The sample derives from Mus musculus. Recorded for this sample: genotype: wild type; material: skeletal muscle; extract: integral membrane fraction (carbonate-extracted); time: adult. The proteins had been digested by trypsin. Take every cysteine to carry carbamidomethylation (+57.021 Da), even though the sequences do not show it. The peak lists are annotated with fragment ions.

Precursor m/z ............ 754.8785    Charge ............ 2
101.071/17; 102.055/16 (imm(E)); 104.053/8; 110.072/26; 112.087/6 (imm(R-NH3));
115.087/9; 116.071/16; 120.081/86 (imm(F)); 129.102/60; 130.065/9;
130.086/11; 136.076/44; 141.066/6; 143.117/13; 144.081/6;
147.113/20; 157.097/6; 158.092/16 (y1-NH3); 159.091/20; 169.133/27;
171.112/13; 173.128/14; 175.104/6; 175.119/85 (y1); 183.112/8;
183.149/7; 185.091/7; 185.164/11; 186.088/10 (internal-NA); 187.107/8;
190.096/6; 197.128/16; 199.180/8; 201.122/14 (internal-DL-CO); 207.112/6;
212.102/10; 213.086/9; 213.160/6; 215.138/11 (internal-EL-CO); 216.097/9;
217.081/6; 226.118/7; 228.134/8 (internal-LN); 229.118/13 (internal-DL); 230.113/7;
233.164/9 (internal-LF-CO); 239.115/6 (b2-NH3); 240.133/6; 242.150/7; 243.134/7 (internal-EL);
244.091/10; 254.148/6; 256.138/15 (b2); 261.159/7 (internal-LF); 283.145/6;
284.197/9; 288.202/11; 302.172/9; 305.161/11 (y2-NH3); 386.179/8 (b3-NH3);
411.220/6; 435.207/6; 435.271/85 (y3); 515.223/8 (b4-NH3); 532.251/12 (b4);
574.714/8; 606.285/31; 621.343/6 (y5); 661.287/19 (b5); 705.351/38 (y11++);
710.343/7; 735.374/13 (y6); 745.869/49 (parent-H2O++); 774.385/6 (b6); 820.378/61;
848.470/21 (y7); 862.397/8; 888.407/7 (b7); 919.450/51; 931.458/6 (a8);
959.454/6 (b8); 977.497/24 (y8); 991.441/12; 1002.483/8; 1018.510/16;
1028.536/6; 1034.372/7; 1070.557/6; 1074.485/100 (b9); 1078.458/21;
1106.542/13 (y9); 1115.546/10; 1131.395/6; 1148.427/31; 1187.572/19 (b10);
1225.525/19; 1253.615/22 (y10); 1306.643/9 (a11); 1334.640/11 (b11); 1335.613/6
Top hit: [+27.9949]-ARFEELNADLFR
Confidence: 80%